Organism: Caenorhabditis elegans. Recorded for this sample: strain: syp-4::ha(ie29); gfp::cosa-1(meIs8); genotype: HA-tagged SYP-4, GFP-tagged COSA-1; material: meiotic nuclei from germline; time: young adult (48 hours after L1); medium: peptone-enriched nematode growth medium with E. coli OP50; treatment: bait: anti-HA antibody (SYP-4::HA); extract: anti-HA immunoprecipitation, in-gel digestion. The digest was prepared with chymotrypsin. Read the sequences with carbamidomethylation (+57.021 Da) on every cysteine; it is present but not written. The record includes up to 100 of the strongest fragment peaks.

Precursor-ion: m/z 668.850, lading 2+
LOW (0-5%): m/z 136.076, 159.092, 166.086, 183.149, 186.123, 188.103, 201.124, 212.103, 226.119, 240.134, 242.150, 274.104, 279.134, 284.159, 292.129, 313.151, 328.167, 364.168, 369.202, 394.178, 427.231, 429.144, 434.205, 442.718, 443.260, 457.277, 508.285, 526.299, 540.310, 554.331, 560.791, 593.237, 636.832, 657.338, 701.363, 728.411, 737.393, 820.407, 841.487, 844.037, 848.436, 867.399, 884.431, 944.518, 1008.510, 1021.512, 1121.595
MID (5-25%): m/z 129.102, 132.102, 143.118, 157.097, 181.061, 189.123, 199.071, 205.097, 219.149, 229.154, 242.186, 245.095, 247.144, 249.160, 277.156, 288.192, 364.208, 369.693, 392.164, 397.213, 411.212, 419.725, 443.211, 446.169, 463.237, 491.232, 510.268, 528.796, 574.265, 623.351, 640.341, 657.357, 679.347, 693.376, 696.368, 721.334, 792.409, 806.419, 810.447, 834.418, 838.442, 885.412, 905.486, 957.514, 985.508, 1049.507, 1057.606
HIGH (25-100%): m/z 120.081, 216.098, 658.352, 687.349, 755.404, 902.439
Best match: SQIKSNPM[+15.9949]FVGL - confident
Mods: oxidation on M8; Calculated mass: 1335.6857 Da; Share of listed intensity explained: 65%; Bond coverage: 9 of 11; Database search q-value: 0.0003; Species: Caenorhabditis elegans; Measured neutral mass: 1335.685 Da; Residues the ladder does not order: S1-Q2, S5-N6
Annotated peaks: 216.10 is b2+; 658.35 is b6+; 902.44 is b8+; 755.40 is b7+; 120.08 is F immonium; 129.10 is int VG-CO; 219.15 is int FV-CO; 245.10 is int PM[+15.9949]; 1049.51 is b9+; 189.12 is y2+; 369.69 is b7-NH3++; 392.16 is int PM[+15.9949]F; 838.44 is b8-CH4SO+; 640.34 is b6-H2O+; 491.23 is int PM[+15.9949]FV; 288.19 is y3+; 443.21 is b8-NH3++; 247.14 is int FV; 985.51 is b9-CH4SO+; 199.07 is b2-NH3+; 157.10 is int VG; 679.35 is y6+; 132.10 is y1+; 446.17 is int SNPM[+15.9949]; 242.19 is int IK; 885.41 is b8-NH3+; 1057.61 is y10-CH4SO+; 212.10 is int NP; 944.52 is y9-CH4SO+; 369.20 is b7-H2O++; 427.23 is int KSNP; 1008.51 is y9+; 884.43 is b8-H2O+; 526.30 is b5-H2O+; 737.39 is b7-H2O+; 1021.51 is a9+; 1121.60 is y10+; 443.26 is int IKSN; 394.18 is int M[+15.9949]FV; 188.10 is a2+; 242.15 is int QI; 457.28 is b4+; 442.72 is b8-H2O++